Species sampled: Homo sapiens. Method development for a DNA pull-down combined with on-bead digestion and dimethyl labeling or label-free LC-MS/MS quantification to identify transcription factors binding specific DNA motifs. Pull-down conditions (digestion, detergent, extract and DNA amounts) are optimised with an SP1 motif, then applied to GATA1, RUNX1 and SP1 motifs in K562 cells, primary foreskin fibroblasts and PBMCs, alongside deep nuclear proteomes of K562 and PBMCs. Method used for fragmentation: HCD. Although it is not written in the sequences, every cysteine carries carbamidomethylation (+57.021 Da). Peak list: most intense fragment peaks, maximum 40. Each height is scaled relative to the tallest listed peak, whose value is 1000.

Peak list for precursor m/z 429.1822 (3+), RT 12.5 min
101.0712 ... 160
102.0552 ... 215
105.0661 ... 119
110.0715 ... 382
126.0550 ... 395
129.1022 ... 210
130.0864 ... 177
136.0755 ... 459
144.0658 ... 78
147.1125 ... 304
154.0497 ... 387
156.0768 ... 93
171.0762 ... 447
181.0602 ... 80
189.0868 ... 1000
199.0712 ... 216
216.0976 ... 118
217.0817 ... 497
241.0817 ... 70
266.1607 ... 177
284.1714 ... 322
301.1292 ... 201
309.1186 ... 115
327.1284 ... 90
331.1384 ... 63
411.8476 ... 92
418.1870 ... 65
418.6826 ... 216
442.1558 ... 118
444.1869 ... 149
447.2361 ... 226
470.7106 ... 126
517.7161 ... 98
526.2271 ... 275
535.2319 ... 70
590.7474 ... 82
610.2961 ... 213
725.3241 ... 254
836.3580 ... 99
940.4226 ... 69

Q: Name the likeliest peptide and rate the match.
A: SEESQDYYHK (prob. 99%)

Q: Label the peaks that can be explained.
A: 147.1125 (y1 +K) | 284.1714 (y2 +H) | 447.2361 (y3 +Y) | 610.2961 (y4 +Y) | 725.3241 (y5 +D) | 940.4226 (y7 +SQ) | 470.7106 (y7 2+) | 535.2319 (y8 2+ +E) | 217.0817 (b2 +SE) | 129.1022 (y1-H2O) | 130.0864 (y1-NH3) | 266.1607 (y2-H2O) | 836.3580 (y6-NH3) | 418.1870 (y6-H2O 2+) | 418.6826 (y6-NH3 2+) | 526.2271 (y8-H2O 2+) | 590.7474 (y9-H2O 2+) | 199.0712 (b2-H2O) | 189.0868 (a2) | 216.0976 (SQ internal) | 301.1292 (YH internal) | 101.0712 (immonium Q) | 102.0552 (immonium E) | 110.0715 (immonium H) | 136.0755 (immonium Y)

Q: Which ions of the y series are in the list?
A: y1, y2, y3, y4, y5, y7 and y8.